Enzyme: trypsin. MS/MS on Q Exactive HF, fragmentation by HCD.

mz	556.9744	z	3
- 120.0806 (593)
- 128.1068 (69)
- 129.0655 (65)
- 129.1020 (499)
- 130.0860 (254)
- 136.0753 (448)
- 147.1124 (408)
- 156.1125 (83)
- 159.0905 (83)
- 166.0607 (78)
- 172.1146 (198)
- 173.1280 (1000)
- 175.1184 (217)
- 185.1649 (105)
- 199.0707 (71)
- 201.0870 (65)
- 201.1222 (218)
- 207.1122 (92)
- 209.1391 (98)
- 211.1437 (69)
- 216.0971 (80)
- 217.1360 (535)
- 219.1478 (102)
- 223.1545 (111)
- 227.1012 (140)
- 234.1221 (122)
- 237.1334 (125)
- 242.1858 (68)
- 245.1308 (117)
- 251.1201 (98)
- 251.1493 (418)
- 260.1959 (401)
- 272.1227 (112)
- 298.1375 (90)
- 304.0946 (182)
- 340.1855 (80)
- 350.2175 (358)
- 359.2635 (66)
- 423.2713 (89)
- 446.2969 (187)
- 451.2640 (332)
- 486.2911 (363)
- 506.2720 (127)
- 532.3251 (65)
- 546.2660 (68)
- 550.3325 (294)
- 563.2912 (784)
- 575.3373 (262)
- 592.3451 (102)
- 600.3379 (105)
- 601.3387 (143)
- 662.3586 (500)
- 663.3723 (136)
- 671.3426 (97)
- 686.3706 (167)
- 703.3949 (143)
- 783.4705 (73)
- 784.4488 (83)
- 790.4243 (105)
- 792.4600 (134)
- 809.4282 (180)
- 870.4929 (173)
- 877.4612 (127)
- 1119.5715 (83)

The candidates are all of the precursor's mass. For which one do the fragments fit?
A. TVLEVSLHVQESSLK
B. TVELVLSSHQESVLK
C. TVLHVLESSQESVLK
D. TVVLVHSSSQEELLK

Selected: C, TVLHVLESSQESVLK. Matched b and y ion counts: 5 for A, 8 for B, 12 for C and 4 for D.

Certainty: 99%
Peak annotations:
a_2 173.1280
y_1-H2O 129.1020
y_1 147.1124
y_2 260.1959
internal VLH 350.2175
b_4 451.2640
b_5 550.3325
y_5 575.3373
y_1-NH3 130.0860
b_2 201.1222
y_4 446.2969
y_6-NH3 686.3706
y_6 703.3949
b_7 792.4600
y_8 877.4612
y_7 790.4243
a_4 423.2713
y_2-H2O 242.1858
y_3 359.2635
b_5-H2O 532.3251